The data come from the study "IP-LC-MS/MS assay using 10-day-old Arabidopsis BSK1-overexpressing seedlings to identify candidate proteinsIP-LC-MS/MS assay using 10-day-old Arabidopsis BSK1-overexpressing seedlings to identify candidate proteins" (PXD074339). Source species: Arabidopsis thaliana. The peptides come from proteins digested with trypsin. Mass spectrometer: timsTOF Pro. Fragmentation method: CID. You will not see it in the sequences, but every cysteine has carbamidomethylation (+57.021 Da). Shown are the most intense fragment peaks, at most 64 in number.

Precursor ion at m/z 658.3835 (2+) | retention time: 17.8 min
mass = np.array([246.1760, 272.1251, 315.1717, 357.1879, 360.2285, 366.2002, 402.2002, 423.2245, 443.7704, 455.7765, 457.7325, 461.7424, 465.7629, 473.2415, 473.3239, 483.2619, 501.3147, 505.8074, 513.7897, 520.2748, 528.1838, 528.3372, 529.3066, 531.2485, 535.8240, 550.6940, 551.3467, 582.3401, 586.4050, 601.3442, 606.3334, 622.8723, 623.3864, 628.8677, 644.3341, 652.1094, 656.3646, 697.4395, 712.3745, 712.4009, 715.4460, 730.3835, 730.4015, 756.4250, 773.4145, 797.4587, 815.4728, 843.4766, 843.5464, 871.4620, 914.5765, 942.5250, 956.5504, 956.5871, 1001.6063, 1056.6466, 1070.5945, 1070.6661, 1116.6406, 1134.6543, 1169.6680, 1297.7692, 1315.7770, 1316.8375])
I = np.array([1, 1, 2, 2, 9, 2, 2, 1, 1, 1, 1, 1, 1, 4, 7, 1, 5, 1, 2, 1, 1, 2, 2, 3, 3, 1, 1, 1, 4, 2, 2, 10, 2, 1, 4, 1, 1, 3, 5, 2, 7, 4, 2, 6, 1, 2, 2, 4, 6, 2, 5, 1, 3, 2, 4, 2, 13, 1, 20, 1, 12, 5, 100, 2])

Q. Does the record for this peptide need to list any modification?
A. No, none.

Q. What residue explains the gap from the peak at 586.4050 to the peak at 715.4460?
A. A difference of 129.0410 is observed; it matches glutamate (E), residue mass 129.0426.

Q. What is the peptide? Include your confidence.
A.
1) AKDSAKEIINVK	high

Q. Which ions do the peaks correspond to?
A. 360.2285 y3+, 586.4050 y5+, 715.4460 y6+, 843.5464 y7+, 914.5765 y8+, 1001.6063 y9+, 501.3147 y9++, 1116.6406 y10+, 622.8723 y11++, 315.1717 b3+, 402.2002 b4+, 473.2415 b5+, 601.3442 b6+, 730.3835 b7+, 843.4766 b8+, 956.5504 b9+, 1070.5945 b10+, 1169.6680 b11+, 697.4395 y6-H2O+, 712.3745 b7-H2O+, 357.1879 b7-NH3++, 815.4728 a8+, 1315.7770 parent+

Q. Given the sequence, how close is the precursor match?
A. Calc. m/z 658.3826, error +1.3 ppm.

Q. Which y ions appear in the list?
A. y3, y5, y6, y7, y8, y9, y10 and y11.

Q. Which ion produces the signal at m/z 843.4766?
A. The signal at m/z 843.4766 is annotated b8+: the first 8 residues (AKDSAKEI), charge 1+.